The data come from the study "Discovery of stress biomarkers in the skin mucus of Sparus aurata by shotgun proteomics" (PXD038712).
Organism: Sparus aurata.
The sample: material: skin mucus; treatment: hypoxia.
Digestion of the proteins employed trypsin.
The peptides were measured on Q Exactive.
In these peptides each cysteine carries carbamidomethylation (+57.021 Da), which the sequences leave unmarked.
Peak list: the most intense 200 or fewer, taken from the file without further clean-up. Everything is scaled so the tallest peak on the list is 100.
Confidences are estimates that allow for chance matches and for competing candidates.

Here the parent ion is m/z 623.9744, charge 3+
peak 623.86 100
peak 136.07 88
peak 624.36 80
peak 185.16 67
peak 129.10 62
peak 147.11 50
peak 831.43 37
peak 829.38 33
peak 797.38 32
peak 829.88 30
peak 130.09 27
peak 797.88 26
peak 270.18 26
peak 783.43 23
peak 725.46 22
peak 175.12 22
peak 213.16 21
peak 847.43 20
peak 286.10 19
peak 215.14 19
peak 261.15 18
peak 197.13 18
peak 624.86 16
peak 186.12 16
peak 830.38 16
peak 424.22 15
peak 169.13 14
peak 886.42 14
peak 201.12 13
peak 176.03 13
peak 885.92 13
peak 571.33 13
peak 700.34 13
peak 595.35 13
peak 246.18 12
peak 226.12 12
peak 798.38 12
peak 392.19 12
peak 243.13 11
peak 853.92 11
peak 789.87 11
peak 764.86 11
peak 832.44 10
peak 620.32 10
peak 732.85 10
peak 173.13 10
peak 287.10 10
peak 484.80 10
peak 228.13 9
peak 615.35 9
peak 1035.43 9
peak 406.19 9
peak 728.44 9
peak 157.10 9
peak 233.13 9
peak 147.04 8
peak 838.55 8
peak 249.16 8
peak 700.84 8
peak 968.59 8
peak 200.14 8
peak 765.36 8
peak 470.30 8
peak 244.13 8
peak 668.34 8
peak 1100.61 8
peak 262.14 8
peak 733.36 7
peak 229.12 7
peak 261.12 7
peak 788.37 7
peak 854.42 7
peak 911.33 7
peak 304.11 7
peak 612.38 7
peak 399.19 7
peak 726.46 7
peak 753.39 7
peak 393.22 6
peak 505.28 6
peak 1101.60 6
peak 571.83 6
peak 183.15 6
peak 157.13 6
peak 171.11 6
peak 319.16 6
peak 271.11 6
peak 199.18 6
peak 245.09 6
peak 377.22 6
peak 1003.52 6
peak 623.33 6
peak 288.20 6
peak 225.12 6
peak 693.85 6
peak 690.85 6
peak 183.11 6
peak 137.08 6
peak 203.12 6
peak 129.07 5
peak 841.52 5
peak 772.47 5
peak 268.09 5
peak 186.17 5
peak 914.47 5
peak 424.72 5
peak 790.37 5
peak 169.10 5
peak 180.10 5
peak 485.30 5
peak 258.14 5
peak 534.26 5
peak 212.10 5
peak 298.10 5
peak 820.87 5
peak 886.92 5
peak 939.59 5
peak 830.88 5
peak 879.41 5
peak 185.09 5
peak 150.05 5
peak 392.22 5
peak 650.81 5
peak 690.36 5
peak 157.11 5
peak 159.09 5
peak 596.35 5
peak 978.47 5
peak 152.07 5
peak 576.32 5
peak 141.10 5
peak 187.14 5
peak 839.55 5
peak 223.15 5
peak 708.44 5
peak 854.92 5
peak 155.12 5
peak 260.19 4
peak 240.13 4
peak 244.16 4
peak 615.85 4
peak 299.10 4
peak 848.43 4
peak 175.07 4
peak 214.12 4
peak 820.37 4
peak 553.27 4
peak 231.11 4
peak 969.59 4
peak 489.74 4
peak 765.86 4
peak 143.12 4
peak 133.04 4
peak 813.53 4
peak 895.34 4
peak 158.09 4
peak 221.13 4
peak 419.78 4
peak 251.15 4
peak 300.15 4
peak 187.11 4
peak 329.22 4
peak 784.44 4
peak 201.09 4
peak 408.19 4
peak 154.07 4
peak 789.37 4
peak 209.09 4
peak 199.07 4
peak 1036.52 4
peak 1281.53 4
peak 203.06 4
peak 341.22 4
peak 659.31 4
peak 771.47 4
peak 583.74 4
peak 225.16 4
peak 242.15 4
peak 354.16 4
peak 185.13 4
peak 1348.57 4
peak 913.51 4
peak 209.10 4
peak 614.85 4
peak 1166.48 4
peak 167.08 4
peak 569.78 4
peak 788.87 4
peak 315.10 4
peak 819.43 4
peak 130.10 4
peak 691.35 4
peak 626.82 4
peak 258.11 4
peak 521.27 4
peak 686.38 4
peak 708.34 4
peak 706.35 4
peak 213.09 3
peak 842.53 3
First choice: VLEEM[+15.9949]REQYEAVMVK
Probability correct: 0.50
Not ruled out: VLEEMREQYEAVM[+15.9949]VK (0.45)
Source protein: Keratin 99 (LOC115581206, A0A671TU92)
Protein positions: 335-349
Species: Sparus aurata
Peak identities, assuming the first: 129.10 y(1)-H2O; 130.09 y(1)-NH3; 130.10 y(1)-H2O 13C; 136.07 Y immonium; 137.08 Y immonium 13C; 147.11 y(1); 185.16 a(2); 186.17 a(2) 13C; 213.16 b(2); 246.18 y(2); 300.15 internal EAV; 377.22 y(3); 626.82 y(10)^2; 668.34 y(11)-CH4SO^2; 700.34 y(11)^2; 700.84 y(11)^2 13C; 732.85 y(12)-CH4SO^2; 733.36 y(12)-CH4SO^2 13C; 764.86 y(12)^2; 765.36 y(12)^2 13C; 765.86 y(12)^2 13C2; 797.38 y(13)-CH4SO^2; 797.88 y(13)-CH4SO^2 13C; 798.38 y(13)-CH4SO^2 13C2; 820.37 y(13)-H2O^2; 820.87 y(13)-NH3^2; 829.38 y(13)^2; 829.88 y(13)^2 13C; 830.38 y(13)^2 13C2; 830.88 y(13)^2 13C3; 853.92 y(14)-CH4SO^2; 854.42 y(14)-CH4SO^2 13C; 854.92 y(14)-CH4SO^2 13C2; 885.92 y(14)^2; 886.42 y(14)^2 13C; 886.92 y(14)^2 13C2